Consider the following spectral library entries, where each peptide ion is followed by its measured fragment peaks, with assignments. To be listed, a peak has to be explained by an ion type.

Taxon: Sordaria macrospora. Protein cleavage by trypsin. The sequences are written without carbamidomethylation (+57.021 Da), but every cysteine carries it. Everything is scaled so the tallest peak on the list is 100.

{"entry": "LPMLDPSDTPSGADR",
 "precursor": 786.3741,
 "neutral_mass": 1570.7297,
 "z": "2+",
 "x": [1361.595, 1230.564, 1117.472, 1002.449, 984.434, 905.399, 869.416, 818.360, 729.831, 703.338, 602.288, 570.296, 501.726, 457.211, 455.269, 427.274, 360.158, 342.184, 324.173, 245.132, 229.100, 217.137, 211.144, 201.106, 183.149, 175.119],
 "rel": [12, 13, 26, 100, 4, 4, 2, 3, 10, 21, 9, 20, 3, 24, 5, 5, 3, 17, 5, 1, 11, 2, 11, 6, 7, 8],
 "ann": ["y13", "y12", "y11", "y10", "y10-H2O", "y9", "b8", "y8", "y14++", "y7", "y6", "b5", "y10++", "internal PMLD", "b4", "a4", "internal MLD", "b3", "b3-H2O", "internal ML", "internal PM", "internal ML-CO", "b2", "internal PM-CO", "a2", "y1"]}
Reliability: very high

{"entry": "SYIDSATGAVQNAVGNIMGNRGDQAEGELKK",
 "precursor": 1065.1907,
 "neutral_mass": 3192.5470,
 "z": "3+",
 "x": [2715.346, 2698.323, 2611.290, 2540.253, 2438.202, 2310.155, 2101.050, 1987.008, 1915.964, 1816.904, 1759.877, 1645.835, 1532.756, 1463.726, 1415.694, 1407.183, 1401.705, 1315.163, 1314.660, 1279.645, 1279.133, 1228.630, 1200.122, 1164.603, 1115.066, 1106.549, 902.493, 885.473, 866.389, 848.379, 738.329, 720.321, 637.283, 619.272, 574.354, 566.245, 479.214, 392.184, 388.292, 364.187, 275.208, 251.103],
 "rel": [91, 14, 7, 25, 20, 15, 58, 27, 25, 54, 9, 7, 17, 5, 19, 13, 12, 41, 14, 100, 35, 36, 12, 25, 20, 18, 21, 8, 7, 8, 5, 5, 6, 8, 13, 5, 10, 5, 8, 8, 5, 52],
 "ann": ["y27", "y27-NH3", "y26-NH3", "y25-NH3", "y24-H2O", "y22-H2O", "y20", "y19", "y18", "y17", "y16", "y15", "y14", "y29-NH3++", "y28++", "y28-NH3++", "y13", "y26++ M+1", "y26++", "y25++ M+1", "y25++", "y24++", "y23++", "y22++", "y21++", "y21-NH3++", "y8", "y8-NH3", "b9", "b9-H2O", "b7", "b7-H2O", "b6", "b6-H2O", "y5", "b5", "b4", "internal YID", "y3", "b3", "y2", "b2"]}
Reliability: very high

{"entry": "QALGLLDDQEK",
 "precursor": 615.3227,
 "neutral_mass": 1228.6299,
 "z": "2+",
 "x": [1065.521, 1030.541, 917.457, 860.435, 808.420, 747.352, 634.268, 606.318, 578.364, 519.242, 488.159, 472.207, 466.267, 465.282, 404.216, 387.188, 386.204, 370.211, 359.120, 353.182, 352.198, 313.187, 296.161, 295.176, 284.196, 276.155, 258.144, 244.091, 242.150, 200.103, 183.077, 182.092, 171.113, 147.113, 143.118, 130.087, 129.103, 101.071, 86.096],
 "rel": [5, 60, 100, 23, 15, 97, 60, 54, 6, 33, 2, 2, 5, 12, 20, 19, 11, 3, 3, 56, 10, 22, 39, 12, 3, 9, 7, 2, 3, 33, 10, 39, 8, 13, 7, 12, 6, 13, 63],
 "ann": ["b10-H2O", "y9", "y8", "y7", "b8-H2O", "y6", "y5", "p-H2O++", "b6-H2O", "y4", "internal DDQE", "internal LDDQ", "b5-NH3", "b5-H2O", "y3", "y3-NH3", "y3-H2O", "b4", "internal DDQ", "b4-NH3", "b4-H2O", "b3", "b3-NH3", "b3-H2O", "internal LGL", "y2", "y2-H2O", "internal DQ", "internal ALG", "b2", "b2-NH3", "b2-H2O", "internal LG", "y1", "internal LG-CO", "y1-NH3", "y1-H2O", "a1", "imm. L/I"]}
Reliability: very high

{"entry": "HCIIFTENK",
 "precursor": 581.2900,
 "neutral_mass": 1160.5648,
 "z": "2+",
 "x": [1024.521, 901.420, 883.417, 873.427, 864.482, 772.380, 754.368, 751.396, 671.333, 643.339, 638.314, 524.263, 496.267, 491.246, 411.181, 393.171, 390.200, 387.206, 372.188, 345.138, 298.097, 274.122, 270.102, 261.156, 246.127, 244.129, 243.144, 147.113, 130.087, 129.102, 120.081, 110.071, 102.055, 87.056, 86.097, 84.082, 84.045],
 "rel": [28, 11, 5, 3, 27, 5, 10, 19, 15, 3, 17, 26, 3, 15, 27, 14, 3, 8, 8, 2, 57, 12, 6, 35, 8, 15, 3, 17, 9, 55, 6, 100, 9, 7, 21, 22, 2],
 "ann": ["y8", "b7", "b7-H2O", "a7", "y7", "b6", "b6-H2O", "y6", "b5", "a5", "y5", "b4", "a4", "y4", "b3", "b3-H2O", "y3", "internal CII", "y3-H2O", "internal TEN", "b2", "internal CI", "a2", "y2", "y4++", "y2-NH3", "y2-H2O", "y1", "y1-NH3", "y1-H2O", "imm. F", "imm. H", "imm. E", "imm. N", "imm. L/I", "imm. K-NH3", "imm. E-H2O"]}
Reliability: very high

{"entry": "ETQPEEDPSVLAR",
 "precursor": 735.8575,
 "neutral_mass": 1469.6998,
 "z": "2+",
 "x": [1112.556, 1015.502, 997.484, 886.464, 868.442, 757.421, 642.392, 611.805, 556.784, 547.774, 545.339, 471.171, 458.307, 359.239, 359.159, 356.148, 341.145, 338.134, 259.092, 246.156, 230.113, 227.102, 213.086, 212.102, 209.091, 199.108, 185.092, 175.118, 167.081, 102.054],
 "rel": [100, 10, 1, 14, 1, 13, 78, 6, 10, 1, 1, 10, 2, 5, 3, 5, 10, 2, 1, 4, 4, 9, 7, 2, 3, 3, 3, 4, 2, 4],
 "ann": ["y10", "y9", "y9-H2O", "y8", "y8-H2O", "y7", "y6", "y11-H2O++", "y10++", "y10-H2O++", "y5", "internal PEED", "y4", "y3", "b3", "internal PEE", "b3-H2O", "internal PEE-H2O", "internal EE", "y2", "internal TQ", "internal PE", "b2-H2O", "internal TQ-H2O", "internal PE-H2O", "internal PE-CO", "internal PS", "y1", "internal PS-H2O", "a1"]}
Reliability: very high